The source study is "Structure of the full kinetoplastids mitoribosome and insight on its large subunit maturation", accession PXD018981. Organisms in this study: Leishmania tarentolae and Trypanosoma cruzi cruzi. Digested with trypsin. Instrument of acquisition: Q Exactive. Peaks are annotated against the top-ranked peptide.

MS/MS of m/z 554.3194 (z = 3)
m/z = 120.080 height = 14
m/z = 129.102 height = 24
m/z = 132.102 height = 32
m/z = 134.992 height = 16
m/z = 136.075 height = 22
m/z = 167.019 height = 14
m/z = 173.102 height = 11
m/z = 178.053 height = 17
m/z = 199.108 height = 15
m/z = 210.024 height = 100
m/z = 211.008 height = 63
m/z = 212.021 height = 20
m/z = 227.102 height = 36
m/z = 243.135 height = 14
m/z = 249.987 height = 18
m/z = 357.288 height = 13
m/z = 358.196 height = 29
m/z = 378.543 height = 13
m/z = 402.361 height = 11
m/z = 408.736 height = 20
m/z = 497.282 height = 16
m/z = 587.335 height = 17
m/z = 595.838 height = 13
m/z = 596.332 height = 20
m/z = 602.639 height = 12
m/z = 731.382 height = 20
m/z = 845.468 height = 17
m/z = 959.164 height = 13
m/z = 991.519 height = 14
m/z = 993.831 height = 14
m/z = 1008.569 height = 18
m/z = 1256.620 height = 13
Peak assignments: 132.102 y1+ +I | 358.196 y3+ +PE | 497.282 b4+ | 731.382 b6+ +AY | 595.838 b10++ | 243.135 y2-H2O+ | 120.080 imm(F) | 136.075 imm(Y)
Top hit: RKPDAYIFKAIPEI [probable, 90%]
Modified residues: none; Elemental formula: C79H125N19O20; Precursor mass error: +0.9 ppm; Stretches of unproven order: R1-D4, A5-Y6, I7-A10, P12-E13